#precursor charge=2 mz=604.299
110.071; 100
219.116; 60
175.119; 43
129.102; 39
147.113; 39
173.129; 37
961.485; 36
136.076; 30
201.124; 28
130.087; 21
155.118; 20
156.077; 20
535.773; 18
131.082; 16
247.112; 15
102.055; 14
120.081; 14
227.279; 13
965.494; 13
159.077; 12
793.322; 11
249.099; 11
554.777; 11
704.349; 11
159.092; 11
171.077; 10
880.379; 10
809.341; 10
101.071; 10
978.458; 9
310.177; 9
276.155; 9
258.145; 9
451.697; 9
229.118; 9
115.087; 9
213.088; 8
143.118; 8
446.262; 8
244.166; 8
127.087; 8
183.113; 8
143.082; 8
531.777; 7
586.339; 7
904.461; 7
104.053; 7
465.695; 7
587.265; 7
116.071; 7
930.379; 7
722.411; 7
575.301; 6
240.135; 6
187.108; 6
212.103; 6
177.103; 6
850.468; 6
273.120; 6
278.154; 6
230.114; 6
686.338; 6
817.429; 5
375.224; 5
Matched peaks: 147.11 -> y1 +K; 276.16 -> y2 +E; 375.22 -> y3 +V; 446.26 -> y4 +A; 575.30 -> y5 +E; 704.35 -> y6 +E; 817.43 -> y7 +I; 904.46 -> y8 +S; 961.49 -> y9 +G; 247.11 -> b2 +M(+15.99)V; 129.10 -> y1-H2O; 130.09 -> y1-NH3; 258.15 -> y2-H2O; 686.34 -> y6-H2O; 183.11 -> b2-CH4SO; 240.14 -> b3-CH4SO; 219.12 -> a2; 102.06 -> E immonium; 104.05 -> M immonium
Sequence: M(+15.99)VGSIEEAVEK
Match probability: 99%
Mods: oxidation on M1; Intensity explained: 33%; Cleavages seen: 9 of 10; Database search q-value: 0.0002; Precursor neutral mass: 1206.583 Da; Peptide ends: one end was not made by the enzyme

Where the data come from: Digestion protease: trypsin. MS/MS fragmentation: HCD.